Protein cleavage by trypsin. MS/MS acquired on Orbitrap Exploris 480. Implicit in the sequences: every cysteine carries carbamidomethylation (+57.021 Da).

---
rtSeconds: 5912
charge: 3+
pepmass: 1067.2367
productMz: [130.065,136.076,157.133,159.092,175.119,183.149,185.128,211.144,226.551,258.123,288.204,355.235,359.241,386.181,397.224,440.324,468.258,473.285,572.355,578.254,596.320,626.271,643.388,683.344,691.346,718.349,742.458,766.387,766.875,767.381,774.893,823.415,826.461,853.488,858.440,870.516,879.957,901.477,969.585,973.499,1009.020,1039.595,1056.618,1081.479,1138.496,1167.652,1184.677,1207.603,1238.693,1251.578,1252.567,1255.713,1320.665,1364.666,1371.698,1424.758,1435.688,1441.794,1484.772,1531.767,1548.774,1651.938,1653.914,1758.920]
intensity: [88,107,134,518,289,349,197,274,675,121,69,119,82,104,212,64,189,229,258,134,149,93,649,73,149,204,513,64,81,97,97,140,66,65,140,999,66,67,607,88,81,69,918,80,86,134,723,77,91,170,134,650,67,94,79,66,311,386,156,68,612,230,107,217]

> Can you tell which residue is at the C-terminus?
Arginine, i.e. R.

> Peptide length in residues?
A total of 29 residues.

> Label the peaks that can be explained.
175.119: y1 | 288.204: y2 | 359.241: y3 | 473.285: y4 | 572.355: y5 | 643.388: y6 | 742.458: y7 | 870.516: y8 | 969.585: y9 | 1056.618: y10 | 1184.677: y11 | 1255.713: y12 | 1441.794: y13 | 1651.938: y15 | 185.128: b2 | 355.235: b4 | 858.440: b8 | 1320.665: b12 | 1435.688: b13 | 718.349: b13^2 | 1548.774: b14 | 774.893: b14^2 | 823.415: b15^2 | 1758.920: b16 | 879.957: b16^2 | 853.488: y8-NH3 | 1039.595: y10-NH3 | 1167.652: y11-NH3 | 1238.693: y12-NH3 | 1424.758: y13-NH3 | 1371.698: b13-CH4SO | 1484.772: b14-CH4SO | 157.133: a2 | 183.149: IP-CO internal | 211.144: IP internal | 258.123: WA internal | 386.181: WAQ internal | 397.224: PIW internal | 468.258: PIWA internal | 578.254: PHDLD internal | 596.320: PIWAQ internal | 691.346: PHDLDI internal | 159.092: Imm-W

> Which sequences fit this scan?
1. ALLGLM(ox)NEPHDLDIPIWAQSVQVAVNAIR, 99%

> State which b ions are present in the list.
b2, b4, b8, b12, b13, b14, b15 and b16.

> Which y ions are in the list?
y1, y2, y3, y4, y5, y6, y7, y8, y9, y10, y11, y12, y13 and y15.

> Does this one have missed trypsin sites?
No missed sites.